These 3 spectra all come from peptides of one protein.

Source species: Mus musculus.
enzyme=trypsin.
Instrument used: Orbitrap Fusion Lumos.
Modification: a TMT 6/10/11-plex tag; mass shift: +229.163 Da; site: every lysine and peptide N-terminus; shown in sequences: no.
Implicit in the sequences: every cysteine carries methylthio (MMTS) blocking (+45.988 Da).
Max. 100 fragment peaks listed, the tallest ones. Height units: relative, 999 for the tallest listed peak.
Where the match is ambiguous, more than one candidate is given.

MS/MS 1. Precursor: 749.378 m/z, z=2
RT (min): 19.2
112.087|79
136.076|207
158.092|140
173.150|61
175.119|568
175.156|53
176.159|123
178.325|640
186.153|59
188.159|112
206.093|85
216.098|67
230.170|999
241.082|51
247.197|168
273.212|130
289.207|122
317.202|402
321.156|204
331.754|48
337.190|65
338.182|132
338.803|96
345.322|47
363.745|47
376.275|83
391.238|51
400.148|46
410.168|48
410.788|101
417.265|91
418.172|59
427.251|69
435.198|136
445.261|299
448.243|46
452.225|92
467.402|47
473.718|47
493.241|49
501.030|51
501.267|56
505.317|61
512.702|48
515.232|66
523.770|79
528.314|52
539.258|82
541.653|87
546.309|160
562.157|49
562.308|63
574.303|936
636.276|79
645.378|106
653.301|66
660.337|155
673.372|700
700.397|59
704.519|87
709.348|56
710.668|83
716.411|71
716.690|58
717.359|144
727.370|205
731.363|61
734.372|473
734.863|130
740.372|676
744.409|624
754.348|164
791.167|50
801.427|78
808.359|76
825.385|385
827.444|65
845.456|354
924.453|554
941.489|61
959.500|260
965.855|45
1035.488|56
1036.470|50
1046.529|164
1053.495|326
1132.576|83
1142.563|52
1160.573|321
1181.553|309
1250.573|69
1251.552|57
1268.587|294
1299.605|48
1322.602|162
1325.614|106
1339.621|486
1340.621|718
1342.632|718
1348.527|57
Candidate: SQEVATNSNYR [99%]
Explained peaks: 175.12 [y1]; 338.18 [y2]; 452.23 [y3]; 539.26 [y4]; 653.30 [y5]; 754.35 [y6]; 825.39 [y7]; 924.45 [y8]; 1053.50 [y9]; 1181.55 [y10]; 317.20 [b1]; 445.26 [b2]; 574.30 [b3]; 673.37 [b4]; 744.41 [b5]; 845.46 [b6]; 959.50 [b7]; 1046.53 [b8]; 1160.57 [b9]; 158.09 [y1-NH3]; 321.16 [y2-NH3]; 435.20 [y3-NH3]; 636.28 [y5-NH3]; 808.36 [y7-NH3]; 1035.49 [y9-H2O]; 1036.47 [y9-NH3]; 427.25 [b2-H2O]; 827.44 [b6-H2O]; 941.49 [b7-H2O]; 1142.56 [b9-H2O]; 289.21 [a1]; 417.27 [a2]; 546.31 [a3]; 645.38 [a4]; 716.41 [a5]; 1132.58 [a9]; 740.37 [parent-H2O++]; 216.10 [int TN]; 112.09 [imm. R-NH3]; 136.08 [imm. Y]; 230.17 [tag ion]

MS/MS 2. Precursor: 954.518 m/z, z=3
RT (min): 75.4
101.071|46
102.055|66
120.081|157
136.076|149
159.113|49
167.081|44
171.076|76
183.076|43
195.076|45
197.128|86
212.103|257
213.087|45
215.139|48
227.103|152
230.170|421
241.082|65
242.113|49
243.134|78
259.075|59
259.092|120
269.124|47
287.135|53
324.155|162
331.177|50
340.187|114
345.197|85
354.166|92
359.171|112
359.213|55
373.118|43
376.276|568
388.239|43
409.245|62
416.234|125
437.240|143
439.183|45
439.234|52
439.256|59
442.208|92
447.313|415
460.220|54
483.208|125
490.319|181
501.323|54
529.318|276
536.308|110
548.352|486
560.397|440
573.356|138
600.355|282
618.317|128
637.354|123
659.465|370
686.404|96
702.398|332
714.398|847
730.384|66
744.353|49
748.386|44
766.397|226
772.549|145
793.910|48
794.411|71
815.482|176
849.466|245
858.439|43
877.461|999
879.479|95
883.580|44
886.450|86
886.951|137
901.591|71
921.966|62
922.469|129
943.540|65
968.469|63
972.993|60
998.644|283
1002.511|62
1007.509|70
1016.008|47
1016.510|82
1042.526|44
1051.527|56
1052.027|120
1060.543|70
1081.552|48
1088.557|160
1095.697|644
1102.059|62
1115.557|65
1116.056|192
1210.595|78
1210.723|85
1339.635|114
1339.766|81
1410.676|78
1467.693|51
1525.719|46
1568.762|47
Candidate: DALANYPNFTSVEDPPEIVLAK [99%]
Explained peaks: 376.28 [y1]; 447.31 [y2]; 560.40 [y3]; 659.47 [y4]; 772.55 [y5]; 901.59 [y6]; 998.64 [y7]; 1095.70 [y8]; 548.35 [y8++]; 1210.72 [y9]; 1339.77 [y10]; 345.20 [b1]; 416.23 [b2]; 529.32 [b3]; 600.36 [b4]; 714.40 [b5]; 877.46 [b6]; 1088.56 [b8]; 883.58 [y6-H2O]; 388.24 [a2]; 501.32 [a3]; 686.40 [a5]; 849.47 [a6]; 212.10 [int PN]; 213.09 [int DP]; 215.14 [int EI-CO]; 227.10 [int PE]; 243.13 [int EI]; 324.16 [int PPE]; 340.19 [int PEI]; 359.17 [int PNF]; 437.24 [int PPEI]; 439.18 [int EDPP]; 439.26 [int PEIV]; 460.22 [int PNFT]; 536.31 [int PPEIV]; 102.06 [imm. E]; 120.08 [imm. F]; 136.08 [imm. Y]; 230.17 [tag ion]

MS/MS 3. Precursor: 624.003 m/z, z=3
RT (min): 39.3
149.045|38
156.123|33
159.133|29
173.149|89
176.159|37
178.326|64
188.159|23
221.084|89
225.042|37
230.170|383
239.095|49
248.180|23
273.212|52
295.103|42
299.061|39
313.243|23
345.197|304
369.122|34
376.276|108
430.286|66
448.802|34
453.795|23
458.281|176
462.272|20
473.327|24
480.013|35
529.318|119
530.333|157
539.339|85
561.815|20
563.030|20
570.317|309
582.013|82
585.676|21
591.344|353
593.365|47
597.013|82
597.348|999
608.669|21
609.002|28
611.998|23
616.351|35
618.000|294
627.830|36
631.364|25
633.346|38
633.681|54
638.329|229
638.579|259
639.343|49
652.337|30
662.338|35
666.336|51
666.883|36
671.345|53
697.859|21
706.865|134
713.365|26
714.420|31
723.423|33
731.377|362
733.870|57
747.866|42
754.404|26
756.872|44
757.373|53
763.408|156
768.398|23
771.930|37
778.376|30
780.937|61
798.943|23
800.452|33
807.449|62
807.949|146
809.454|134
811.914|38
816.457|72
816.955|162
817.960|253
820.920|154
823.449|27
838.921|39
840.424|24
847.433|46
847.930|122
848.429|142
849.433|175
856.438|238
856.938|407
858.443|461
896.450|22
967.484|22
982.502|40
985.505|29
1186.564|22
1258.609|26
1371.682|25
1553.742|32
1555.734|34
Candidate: DIASDY(ph)KYK [99%]
Explained peaks: 376.28 [y1]; 539.34 [y2]; 448.80 [y3++]; 570.32 [y4++]; 627.83 [y5++]; 671.35 [y6++]; 706.87 [y7++]; 763.41 [y8++]; 345.20 [b1]; 458.28 [b2]; 529.32 [b3]; 616.35 [b4]; 731.38 [b5]; 666.34 [b7++]; 747.87 [b8++]; 662.34 [y6-H2O++]; 697.86 [y7-H2O++]; 754.40 [y8-H2O++]; 713.37 [b5-H2O]; 430.29 [a2]; 591.34 [parent-H3PO4+++]; 618.00 [parent-H2O+++]; 230.17 [tag ion]

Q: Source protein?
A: Nebulin (Neb, A0A571BF58).